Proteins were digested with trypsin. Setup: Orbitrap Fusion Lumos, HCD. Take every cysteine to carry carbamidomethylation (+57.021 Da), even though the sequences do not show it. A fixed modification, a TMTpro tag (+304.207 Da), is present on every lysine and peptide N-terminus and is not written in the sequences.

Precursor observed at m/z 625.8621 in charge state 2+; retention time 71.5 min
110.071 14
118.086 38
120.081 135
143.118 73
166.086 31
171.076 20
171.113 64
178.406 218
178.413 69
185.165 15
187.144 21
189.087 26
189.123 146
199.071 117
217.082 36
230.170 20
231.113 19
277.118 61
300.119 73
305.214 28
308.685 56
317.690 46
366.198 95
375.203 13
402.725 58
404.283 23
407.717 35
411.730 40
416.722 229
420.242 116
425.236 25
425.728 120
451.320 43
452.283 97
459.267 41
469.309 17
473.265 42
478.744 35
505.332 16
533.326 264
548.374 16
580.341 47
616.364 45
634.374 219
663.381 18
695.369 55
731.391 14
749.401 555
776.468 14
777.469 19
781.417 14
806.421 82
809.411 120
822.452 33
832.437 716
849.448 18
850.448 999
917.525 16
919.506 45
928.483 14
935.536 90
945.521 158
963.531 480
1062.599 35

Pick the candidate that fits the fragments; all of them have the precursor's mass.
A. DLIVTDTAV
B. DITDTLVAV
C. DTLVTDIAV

It's B: DITDTLVAV. How many b and y ions match? 5 for A, 9 for B and 5 for C.

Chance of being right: 99%
Explained peaks: y1 = 118.086 | y2-18 = 171.113 | internal TD-28 = 189.087 | y2 = 189.123 | internal TD-18 = 199.071 | internal TD = 217.082 | intact tag = 305.214 | b1 = 420.242 | a2 = 505.332 | b2 = 533.326 | b3-18 = 616.364 | b3 = 634.374 | b4-18 = 731.391 | b4 = 749.401 | a5 = 822.452 | b5-18 = 832.437 | b5 = 850.448 | a6 = 935.536 | b6-18 = 945.521 | b6 = 963.531 | b7 = 1062.599